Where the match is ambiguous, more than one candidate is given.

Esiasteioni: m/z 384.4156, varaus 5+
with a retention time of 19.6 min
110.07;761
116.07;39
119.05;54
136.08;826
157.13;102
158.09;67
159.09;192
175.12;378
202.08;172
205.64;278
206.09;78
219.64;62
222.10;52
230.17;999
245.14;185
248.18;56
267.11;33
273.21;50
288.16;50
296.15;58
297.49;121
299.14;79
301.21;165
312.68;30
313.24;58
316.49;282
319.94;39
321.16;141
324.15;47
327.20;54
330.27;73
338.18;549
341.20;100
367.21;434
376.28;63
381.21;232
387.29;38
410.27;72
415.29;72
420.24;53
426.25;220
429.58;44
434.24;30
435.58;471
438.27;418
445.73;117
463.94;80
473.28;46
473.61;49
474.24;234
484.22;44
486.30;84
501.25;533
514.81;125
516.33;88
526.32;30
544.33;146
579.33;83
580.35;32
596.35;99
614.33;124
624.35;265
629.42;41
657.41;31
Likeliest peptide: [TMT6plex]-AHWHEGK[TMT6plex]LYYR 0.99
Formula: C85[13C]8H134N22[15N]2O20
Stretches of unproven order: none
Fragment assignments: whole tag 230.17 | immonium Y 136.08 | immonium H 110.07 | y2 338.18 | y3 501.25 | b7^3 435.58 | b2 438.27 | y1 175.12 | b6^3 316.49 | b3 624.35 | b6^2 474.24 | b4^2 381.21 | immonium W 159.09 | b1 301.21 | internal-EGK[TMT6plex] 544.33 | y2-NH3 321.16 | y6^2 514.81 | y4 614.33 | b5^3 297.49 | b5^2 445.73 | a3 596.35 | y5^2 486.30 | y7^2 579.33 | a2 410.27 | internal-GK[TMT6plex] 415.29 | y1-NH3 158.09 | b2^2 219.64 | a1 273.21 | b8^3 iso1 473.61 | b8^3 473.28 | y3-NH3 484.22 | internal-GK[TMT6plex]-CO 387.29 | internal-HE 267.11 | internal-EGK[TMT6plex]L 657.41 | internal-EGK[TMT6plex]-H2O 526.32 | b3^2 312.68

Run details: This one is from Chryseobacterium sp. P567. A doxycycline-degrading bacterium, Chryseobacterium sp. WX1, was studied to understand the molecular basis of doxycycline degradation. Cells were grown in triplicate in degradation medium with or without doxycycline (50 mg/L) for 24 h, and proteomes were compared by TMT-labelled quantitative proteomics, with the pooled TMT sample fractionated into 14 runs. The sample: strain: WX1; material: cells; time: 24 h; medium: doxycycline degradation medium. The proteins underwent trypsin digestion. Instrument: Orbitrap Exploris 480, HCD.